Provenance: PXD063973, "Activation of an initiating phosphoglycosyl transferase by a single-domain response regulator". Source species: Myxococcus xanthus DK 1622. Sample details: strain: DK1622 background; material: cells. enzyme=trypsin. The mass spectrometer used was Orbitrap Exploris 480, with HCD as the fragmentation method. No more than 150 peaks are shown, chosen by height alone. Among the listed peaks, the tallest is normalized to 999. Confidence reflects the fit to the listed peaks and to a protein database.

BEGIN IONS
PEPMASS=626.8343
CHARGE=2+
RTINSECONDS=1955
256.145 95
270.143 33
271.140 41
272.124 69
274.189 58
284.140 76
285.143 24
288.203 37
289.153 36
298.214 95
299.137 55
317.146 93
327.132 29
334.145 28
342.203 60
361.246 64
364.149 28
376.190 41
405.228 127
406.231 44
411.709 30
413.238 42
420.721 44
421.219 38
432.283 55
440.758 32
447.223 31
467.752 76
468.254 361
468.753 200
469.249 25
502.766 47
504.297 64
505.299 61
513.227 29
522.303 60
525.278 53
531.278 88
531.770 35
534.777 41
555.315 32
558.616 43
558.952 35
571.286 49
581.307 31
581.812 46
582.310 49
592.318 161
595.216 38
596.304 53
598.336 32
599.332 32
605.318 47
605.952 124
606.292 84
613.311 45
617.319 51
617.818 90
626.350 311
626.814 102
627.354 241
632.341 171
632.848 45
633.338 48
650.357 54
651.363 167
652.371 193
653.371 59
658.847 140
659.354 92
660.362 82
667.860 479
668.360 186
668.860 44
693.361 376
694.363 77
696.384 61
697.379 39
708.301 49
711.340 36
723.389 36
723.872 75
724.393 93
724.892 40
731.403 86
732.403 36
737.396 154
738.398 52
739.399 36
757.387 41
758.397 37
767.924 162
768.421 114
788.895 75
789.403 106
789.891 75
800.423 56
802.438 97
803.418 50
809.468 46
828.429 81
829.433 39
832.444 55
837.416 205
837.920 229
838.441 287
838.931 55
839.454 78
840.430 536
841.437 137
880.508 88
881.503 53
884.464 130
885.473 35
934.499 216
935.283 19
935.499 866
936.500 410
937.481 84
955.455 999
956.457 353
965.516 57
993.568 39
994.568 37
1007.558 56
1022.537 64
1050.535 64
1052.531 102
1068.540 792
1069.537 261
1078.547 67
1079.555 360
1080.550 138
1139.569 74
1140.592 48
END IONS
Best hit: ALLDFTC[+57.0215]ALTK
Confidence: very strong
Chemical formula: C56H93N13O17S
Bond coverage: 7 of 10
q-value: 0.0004
Protein: Glycogen debranching enzyme GlgX (glgX, Q1DC37)
Neutral mass: 1251.654 Da
Explained peaks: y3+ +LTK (361.246), y4+ +A (432.283), y5+ +C[+57.0215] (592.318), y6+ +T (693.361), y7+ +F (840.430), y7++ (420.721), y8+ +D (955.455), y9+ +L (1068.540), y9++ (534.777), b3+ +ALL (298.214), b4+ +D (413.238), y7-H2O++ (411.709), y9-H2O+ (1050.535), y10-H2O++ (582.310), int. LLD (342.203), int. DFT (364.149), int. LDF (376.190), y7++ isotope (421.219), y6+ isotope (694.363), y7+ isotope (841.437), y8+ isotope (956.457), y9+ isotope (1069.537)
Probably mixed in: ATGSPWFVMVR, 2+, precursor 625.82. Ions: y2+ (274.189), b4+ (317.146), y3+ (405.228), y4+ (504.297), y5+ (651.363), y7+ (934.499), y9+ (1078.547)